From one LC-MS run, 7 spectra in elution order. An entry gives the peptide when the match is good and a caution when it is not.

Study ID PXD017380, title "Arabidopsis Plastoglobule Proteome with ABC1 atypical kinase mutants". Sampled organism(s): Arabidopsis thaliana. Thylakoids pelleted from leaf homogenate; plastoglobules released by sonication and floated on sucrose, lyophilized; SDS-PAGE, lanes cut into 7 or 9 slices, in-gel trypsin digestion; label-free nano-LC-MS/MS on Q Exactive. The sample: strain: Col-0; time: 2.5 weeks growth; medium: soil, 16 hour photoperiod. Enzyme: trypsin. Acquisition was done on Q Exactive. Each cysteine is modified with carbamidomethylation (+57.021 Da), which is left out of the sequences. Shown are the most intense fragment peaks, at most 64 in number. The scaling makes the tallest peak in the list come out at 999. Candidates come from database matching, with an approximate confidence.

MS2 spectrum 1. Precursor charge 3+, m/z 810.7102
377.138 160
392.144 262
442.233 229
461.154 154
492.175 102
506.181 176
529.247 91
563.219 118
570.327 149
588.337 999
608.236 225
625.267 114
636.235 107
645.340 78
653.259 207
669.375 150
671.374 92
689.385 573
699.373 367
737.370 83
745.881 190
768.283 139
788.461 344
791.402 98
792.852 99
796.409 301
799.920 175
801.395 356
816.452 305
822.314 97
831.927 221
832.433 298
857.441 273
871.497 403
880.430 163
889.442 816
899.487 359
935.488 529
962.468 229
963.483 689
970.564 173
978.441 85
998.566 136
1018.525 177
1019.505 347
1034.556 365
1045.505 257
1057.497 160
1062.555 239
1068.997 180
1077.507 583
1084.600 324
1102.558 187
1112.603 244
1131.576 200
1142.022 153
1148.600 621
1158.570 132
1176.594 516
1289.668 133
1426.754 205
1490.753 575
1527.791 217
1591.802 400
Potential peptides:
  FEDNFDATS[Formyl]NLNVM[Oxidation]VTPTDKK, probability 75%
  something unlisted, probability 25%
Fragment assignments:
588.337: y5
889.442: y16++
1148.600: y10
1077.507: y19++
1490.753: y13
689.385: y6
935.488: y8
1591.802: y14
1034.556: y9
788.461: y7
1084.600: y10-CH4SO
796.409: y14++
832.433: y15++ M+1
857.441: y16-CH4SO++
392.144: b3
1045.505: y19-CH4SO++
442.233: internal-PTDK
831.927: y15++
653.259: b5
1426.754: y13-CH4SO
1131.576: y10-NH3
745.881: y13++
1068.997: y19-NH3++
799.920: y15-CH4SO++
970.564: y9-CH4SO
880.430: y16-H2O++
1142.022: y20++
570.327: y5-H2O
768.283: b6
625.267: a5
636.235: b5-NH3
492.175: internal-DNFD
671.374: y6-H2O
737.370: y13-NH3++

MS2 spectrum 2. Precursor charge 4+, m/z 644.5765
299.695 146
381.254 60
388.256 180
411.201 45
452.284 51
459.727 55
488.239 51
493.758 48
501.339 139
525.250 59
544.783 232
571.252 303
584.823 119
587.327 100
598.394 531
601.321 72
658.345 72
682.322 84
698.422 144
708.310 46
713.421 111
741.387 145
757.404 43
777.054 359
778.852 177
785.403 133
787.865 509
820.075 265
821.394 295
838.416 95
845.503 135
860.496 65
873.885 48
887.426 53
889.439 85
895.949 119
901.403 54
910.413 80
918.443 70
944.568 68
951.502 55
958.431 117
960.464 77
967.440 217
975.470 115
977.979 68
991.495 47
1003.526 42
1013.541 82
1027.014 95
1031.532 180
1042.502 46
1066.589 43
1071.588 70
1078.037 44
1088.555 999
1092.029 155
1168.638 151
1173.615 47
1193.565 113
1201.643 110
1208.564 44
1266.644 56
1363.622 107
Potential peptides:
  ITNGLDFEDKLHPGGPFDPLGLAK with an aluminium ion in place of three protons (+23.958 Da); the site is not settled, probability 40%
  something unlisted, probability 60%
Fragment assignments:
598.394: y6
571.252: internal-PGGPFD
388.256: y4
1168.638: y12
501.339: y5
584.823: y12++
713.421: y7
1071.588: y11
860.496: y8
381.254: internal-PLGL

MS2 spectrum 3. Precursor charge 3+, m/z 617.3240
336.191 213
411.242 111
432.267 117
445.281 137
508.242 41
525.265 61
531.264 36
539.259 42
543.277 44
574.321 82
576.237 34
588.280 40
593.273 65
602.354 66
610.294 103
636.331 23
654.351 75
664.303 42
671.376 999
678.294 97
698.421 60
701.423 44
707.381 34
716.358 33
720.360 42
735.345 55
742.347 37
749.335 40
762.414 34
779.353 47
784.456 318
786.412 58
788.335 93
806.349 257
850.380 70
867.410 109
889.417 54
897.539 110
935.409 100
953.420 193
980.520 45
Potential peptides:
  W[Dioxidation]AM[Oxidation]LGAAGFIIPEALNK, probability 80%
  something unlisted, probability 20%
Fragment assignments:
671.376: y6
784.456: y7
806.349: b8
336.191: y6++
953.420: b9
445.281: y4
897.539: y8
935.409: b9-H2O
678.294: b6
788.335: b8-H2O
574.321: y5
654.351: y6-NH3
525.265: internal-PEALN
889.417: b9-CH4SO
749.335: b7

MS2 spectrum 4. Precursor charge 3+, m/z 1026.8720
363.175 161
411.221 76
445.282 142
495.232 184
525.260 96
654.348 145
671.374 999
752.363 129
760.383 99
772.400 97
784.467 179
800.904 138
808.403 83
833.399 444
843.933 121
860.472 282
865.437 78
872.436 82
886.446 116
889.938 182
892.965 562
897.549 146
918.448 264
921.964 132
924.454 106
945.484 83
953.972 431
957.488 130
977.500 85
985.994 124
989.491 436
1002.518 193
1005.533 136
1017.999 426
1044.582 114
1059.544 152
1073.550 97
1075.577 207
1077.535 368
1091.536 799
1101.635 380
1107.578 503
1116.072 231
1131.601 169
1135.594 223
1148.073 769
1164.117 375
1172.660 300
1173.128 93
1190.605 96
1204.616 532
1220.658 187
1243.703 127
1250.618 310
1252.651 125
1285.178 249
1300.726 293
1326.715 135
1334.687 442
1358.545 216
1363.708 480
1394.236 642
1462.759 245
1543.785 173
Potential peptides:
  YQAFELIHARW[Dioxidation]AM[Oxidation]LGAAGFIIPEALNK, probability 85%
  something unlisted, probability 15%
Fragment assignments:
671.374: y6
1091.536: b19++
1148.073: b20++
1394.236: y25++
1204.616: b21++
1107.578: y20++
833.399: b13++
989.491: b17++
953.972: b16++
1017.999: b18++
1101.635: y10
1164.117: y21++
1172.660: y11
1300.726: y13
918.448: b15++
1285.178: y23++
1075.577: y20-CH4SO++
1002.518: b8
1220.658: y22++
889.938: b14++
784.467: y7
897.549: y8
654.348: y6-NH3
445.282: y4
1005.533: precursor-CH4SO+++
752.363: b6
1243.703: y12
772.400: y15-NH3++
1073.550: b9
865.437: b7
411.221: internal-IPEA

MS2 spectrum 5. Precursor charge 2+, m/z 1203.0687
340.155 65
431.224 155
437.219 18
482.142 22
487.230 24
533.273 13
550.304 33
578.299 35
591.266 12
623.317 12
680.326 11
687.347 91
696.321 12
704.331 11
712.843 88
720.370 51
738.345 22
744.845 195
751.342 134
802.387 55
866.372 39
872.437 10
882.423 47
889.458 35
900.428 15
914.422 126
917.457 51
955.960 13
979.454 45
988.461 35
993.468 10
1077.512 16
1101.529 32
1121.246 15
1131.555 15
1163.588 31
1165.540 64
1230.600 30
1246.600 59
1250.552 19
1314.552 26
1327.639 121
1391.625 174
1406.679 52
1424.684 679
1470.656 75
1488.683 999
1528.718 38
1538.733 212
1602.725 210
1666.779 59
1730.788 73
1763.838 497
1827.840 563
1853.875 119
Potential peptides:
  LVW[Dioxidation]FPGANPPEWLDGSM[Oxidation]IGDR, probability 85%
  something unlisted, probability 15%
Fragment assignments:
1488.683: y13
1424.684: y13-CH4SO
1827.840: y17
1763.838: y17-CH4SO
1538.733: y14-CH4SO
1602.725: y14
744.845: y13++
1391.625: y12
751.342: y7
914.422: y17++
1327.639: y12-CH4SO
687.347: y7-CH4SO
712.843: y13-CH4SO++
1730.788: y16
1165.540: y10
1666.779: y16-CH4SO
917.457: b8
882.423: y17-CH4SO++
979.454: y9
866.372: y8
578.299: b4
889.458: a8
550.304: a4
1101.529: y10-CH4SO
738.345: internal-PPEWLD
437.219: internal-PGANP
900.428: b8-NH3
623.317: internal-PPEWL
696.321: y12++

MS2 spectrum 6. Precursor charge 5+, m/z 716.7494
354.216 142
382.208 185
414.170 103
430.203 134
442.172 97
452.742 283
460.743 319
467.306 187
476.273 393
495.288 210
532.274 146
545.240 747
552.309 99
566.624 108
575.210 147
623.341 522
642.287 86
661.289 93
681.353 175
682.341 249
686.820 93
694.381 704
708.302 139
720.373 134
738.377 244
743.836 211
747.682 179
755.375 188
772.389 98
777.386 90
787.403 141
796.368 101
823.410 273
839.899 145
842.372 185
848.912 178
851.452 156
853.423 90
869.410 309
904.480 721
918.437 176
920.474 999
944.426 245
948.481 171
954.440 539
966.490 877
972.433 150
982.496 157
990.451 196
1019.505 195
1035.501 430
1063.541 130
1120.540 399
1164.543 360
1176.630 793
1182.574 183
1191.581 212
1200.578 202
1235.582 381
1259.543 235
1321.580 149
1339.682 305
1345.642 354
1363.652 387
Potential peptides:
  IGGGPLGEGLDPLYPGGAFDPLNLAEDPEAFSELK, carrying an aluminium ion in place of three protons (+23.958 Da) at an undetermined site, probability 90%
Fragment assignments:
920.474: y8
966.490: b11
1176.630: b13
545.240: internal-PGGAFD
694.381: y6
623.341: y5
1035.501: y9
476.273: y4
460.743: y8++
1339.682: b14
823.410: y7
738.377: b9
1259.543: y11
743.836: y13++
495.288: b6
382.208: b5
848.912: y15++
681.353: b8
948.481: b11-H2O
851.452: b10
839.899: y15-H2O++
354.216: a5
720.373: b9-H2O
1063.541: b12
552.309: b7
686.820: y12++

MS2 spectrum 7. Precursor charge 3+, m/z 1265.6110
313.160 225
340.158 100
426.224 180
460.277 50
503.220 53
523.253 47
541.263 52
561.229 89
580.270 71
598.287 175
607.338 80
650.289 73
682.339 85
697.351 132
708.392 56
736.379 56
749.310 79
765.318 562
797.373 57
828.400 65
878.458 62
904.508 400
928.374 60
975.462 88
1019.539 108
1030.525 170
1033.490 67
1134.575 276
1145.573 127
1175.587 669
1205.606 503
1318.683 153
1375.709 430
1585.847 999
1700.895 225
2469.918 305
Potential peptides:
  [Formyl]-INGLDGVGEGNDLYPGGQYFDPLGLADDPVTFAELK, probability 30%
  something unlisted, probability 70%
Fragment assignments:
1585.847: y15
1175.587: y22++
1205.606: y11
1375.709: y13
904.508: y8
1134.575: y10
1700.895: y16
598.287: b6
1318.683: y12
697.351: b7
1019.539: y9
607.338: y5
650.289: internal-PGGQYF
580.270: b6-H2O
708.392: y6
736.379: y14-NH3++
541.263: b5
460.277: y4
523.253: b5-H2O